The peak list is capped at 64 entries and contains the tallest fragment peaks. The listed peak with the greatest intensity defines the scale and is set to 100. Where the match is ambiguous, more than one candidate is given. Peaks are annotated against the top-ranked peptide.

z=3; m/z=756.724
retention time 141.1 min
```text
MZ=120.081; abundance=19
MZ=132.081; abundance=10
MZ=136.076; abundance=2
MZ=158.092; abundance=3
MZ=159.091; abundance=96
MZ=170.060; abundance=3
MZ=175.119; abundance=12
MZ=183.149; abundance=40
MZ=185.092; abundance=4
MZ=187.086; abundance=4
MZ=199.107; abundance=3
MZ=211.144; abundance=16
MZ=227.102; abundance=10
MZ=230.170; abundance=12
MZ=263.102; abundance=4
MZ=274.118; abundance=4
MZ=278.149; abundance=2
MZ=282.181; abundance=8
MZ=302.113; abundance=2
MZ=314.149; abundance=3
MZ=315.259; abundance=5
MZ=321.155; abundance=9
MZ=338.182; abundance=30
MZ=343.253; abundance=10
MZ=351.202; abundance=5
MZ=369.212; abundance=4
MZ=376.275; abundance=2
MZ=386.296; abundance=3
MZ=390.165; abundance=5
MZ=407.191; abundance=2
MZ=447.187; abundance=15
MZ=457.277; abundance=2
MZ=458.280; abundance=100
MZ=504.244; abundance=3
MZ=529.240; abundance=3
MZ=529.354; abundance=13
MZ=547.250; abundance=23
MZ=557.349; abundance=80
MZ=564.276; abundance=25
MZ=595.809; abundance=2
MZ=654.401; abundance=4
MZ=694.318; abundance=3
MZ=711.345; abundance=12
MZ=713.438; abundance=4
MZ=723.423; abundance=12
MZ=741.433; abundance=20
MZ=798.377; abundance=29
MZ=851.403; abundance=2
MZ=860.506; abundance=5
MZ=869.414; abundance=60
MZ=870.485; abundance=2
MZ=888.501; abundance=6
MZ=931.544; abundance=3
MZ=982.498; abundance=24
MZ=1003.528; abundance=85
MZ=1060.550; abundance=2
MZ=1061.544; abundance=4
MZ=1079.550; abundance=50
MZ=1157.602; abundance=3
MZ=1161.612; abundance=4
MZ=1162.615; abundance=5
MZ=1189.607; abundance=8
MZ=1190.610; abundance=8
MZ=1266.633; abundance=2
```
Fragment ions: y1 (175.119); y2 (338.182); y4 (564.276); y5 (711.345); y6 (798.377); y7 (869.414); y8 (982.498); y9 (1079.550); b1 (343.253); b2 (458.280); b3 (557.349); b4 (654.401); b5 (741.433); b6 (888.501); b7 (1003.528); b8 (1189.607); y1-NH3 (158.092); y2-NH3 (321.155); y4-NH3 (547.250); y5-NH3 (694.318); y7-H2O (851.403); y9-H2O (1061.544); b5-H2O (723.423); b6-H2O (870.485); a1 (315.259); a3 (529.354); a5 (713.438); a6 (860.506); a8 (1161.612); int. PI-CO (183.149); int. PS (185.092); int. PE-CO (199.107); int. PI (211.144); int. PE (227.102); int. FD (263.102); int. DW-CO (274.118); int. PIA (282.181); int. DW (302.113); int. PIAS (369.212); int. PEY (390.165); int. PSFD (447.187); immonium F (120.081); immonium Y (136.076); immonium W (159.091); whole tag (230.170); a8 13C (1162.615); b8 13C (1190.610)
Peptide: (tmt)-LDVPSFDWPIASFPEYR [high]
Modifications: a TMT 6/10/11-plex tag on the N-terminus
Chemical formula: C106[13C]4H155N22[15N]O29
Theoretical neutral mass: 2267.1466 Da
Matched intensity: 94%
Observed mass: 2267.150 Da

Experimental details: Sample from Drosophila melanogaster. Proteins were digested with trypsin. Recorded with HCD fragmentation (instrument: Orbitrap Fusion).